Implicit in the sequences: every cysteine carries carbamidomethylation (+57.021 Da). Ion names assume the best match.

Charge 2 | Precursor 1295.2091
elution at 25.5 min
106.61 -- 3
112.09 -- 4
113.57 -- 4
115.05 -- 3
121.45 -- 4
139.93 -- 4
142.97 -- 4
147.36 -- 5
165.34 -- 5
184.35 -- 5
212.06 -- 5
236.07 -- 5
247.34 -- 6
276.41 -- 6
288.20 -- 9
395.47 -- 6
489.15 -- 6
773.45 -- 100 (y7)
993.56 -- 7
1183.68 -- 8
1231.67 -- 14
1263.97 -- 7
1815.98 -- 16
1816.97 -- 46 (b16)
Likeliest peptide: NPVNPDLELWIGALQRLNQTGIK
Certainty: 60%
Measured neutral mass: 2588.404 Da

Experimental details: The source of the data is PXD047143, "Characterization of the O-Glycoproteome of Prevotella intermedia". Species of origin: Prevotella intermedia ATCC 25611 = DSM 20706. Conditions of this sample: strain: ATCC 25611. Proteins were subjected to digestion with trypsin. Mass spectrometer used: Orbitrap Fusion Lumos.